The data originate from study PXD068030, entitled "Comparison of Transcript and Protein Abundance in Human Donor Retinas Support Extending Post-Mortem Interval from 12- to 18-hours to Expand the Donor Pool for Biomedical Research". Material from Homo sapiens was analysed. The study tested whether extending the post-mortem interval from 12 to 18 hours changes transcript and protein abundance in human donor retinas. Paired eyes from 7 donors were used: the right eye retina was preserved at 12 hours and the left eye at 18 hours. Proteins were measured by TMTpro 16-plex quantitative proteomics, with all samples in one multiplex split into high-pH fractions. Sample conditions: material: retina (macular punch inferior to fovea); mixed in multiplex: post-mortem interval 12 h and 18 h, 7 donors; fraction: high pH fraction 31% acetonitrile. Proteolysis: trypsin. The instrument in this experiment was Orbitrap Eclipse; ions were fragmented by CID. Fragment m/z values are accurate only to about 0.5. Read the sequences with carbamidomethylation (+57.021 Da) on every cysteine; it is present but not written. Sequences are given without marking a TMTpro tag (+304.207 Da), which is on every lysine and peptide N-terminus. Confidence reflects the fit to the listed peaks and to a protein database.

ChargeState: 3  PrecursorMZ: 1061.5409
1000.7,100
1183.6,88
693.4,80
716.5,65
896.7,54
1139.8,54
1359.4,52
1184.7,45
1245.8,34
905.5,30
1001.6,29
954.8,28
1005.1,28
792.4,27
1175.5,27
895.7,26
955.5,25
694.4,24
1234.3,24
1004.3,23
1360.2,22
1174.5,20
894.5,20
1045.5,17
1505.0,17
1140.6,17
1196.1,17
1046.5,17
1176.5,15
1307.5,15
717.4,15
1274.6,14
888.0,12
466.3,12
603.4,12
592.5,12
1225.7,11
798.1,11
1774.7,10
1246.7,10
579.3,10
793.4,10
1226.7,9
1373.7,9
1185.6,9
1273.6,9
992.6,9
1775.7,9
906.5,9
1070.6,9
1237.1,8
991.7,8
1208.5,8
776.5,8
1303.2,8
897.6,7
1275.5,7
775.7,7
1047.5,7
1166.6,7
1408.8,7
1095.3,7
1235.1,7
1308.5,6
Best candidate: ALNIPEQLPQWDM(+15.99)CNFLVNLQYR (very strong)
Mods: oxidation on M13 | Molecular formula: C137[13C]7H221N35[15N]2O40S2 | Calculated mass: 3181.6014 Da | Mass error: -0.2 ppm | Explained intensity: 59% | Cleavages seen: 13 of 22 | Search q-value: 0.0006 | From protein: Lysosomal protective protein (CTSA, P10619) | Residues: 349-371
Annotated peaks: 466.3 (y3), 579.3 (y4), 592.5 (b8^2), 603.4 (b3), 693.4 (y5), 694.4 (y5 13C), 716.5 (b4), 717.4 (b4 13C), 792.4 (y6), 793.4 (y6 13C), 798.1 (b11^2), 888.0 (y13^2), 905.5 (y7), 906.5 (y7 13C), 1000.7 (y15^2), 1070.6 (b7), 1139.8 (b16^2), 1166.6 (y9), 1183.6 (b8), 1184.7 (b8 13C), 1196.1 (b17^2), 1234.3 (y19^2), 1245.8 (b18^2), 1359.4 (b20^2), 1408.8 (b10), 1505.0 (b22^2), 1774.7 (y13), 1775.7 (y13 13C)